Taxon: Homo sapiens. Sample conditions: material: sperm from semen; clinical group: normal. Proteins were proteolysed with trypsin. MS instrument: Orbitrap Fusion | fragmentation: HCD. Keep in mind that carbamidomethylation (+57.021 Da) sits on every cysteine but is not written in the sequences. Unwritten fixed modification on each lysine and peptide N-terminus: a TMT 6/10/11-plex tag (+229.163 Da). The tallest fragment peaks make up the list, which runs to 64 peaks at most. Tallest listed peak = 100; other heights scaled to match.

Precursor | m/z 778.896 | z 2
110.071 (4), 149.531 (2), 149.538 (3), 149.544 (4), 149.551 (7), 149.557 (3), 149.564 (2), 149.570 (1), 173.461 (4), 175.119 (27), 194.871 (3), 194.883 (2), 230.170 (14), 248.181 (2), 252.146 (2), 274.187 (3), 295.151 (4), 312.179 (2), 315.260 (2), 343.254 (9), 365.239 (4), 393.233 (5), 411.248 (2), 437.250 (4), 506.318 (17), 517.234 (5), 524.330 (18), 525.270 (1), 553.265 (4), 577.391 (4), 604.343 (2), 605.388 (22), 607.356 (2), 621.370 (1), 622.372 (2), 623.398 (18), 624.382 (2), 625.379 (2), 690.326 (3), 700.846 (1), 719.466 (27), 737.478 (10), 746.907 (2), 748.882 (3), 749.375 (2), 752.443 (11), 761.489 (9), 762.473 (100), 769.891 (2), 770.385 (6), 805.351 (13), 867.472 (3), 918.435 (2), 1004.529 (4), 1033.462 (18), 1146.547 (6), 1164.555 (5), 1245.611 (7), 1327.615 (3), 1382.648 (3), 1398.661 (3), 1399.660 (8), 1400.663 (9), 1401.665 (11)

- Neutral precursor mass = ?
  From (m/z − 1.00728) × 2 we get 1555.777 Da.

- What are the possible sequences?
  YCHDLDIVHR (99%)

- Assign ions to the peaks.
  imm. H 110.07, y1 175.12, whole tag 230.17, y2-NH3 295.15, y2 312.18, a1 365.24, b1 393.23, y3 411.25, y4-H2O 506.32, b6²⁺ 517.23, y4 524.33, a2 525.27, b2 553.27, b3 690.33, y6 752.44, prec-H2O²⁺ 769.89, prec-NH3²⁺ 770.39, b4 805.35, y7 867.47, b5 918.44, y8 1004.53, b6 1033.46, b7 1146.55, y9 1164.56, b8 1245.61

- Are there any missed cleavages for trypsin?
  Missed cleavages: none.

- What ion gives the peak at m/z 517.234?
  Assignment for m/z 517.234: b6²⁺, i.e. the first 6 residues (YCHDLD), charge 2+.

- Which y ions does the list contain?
  y1, y2, y3, y4, y6, y7, y8 and y9.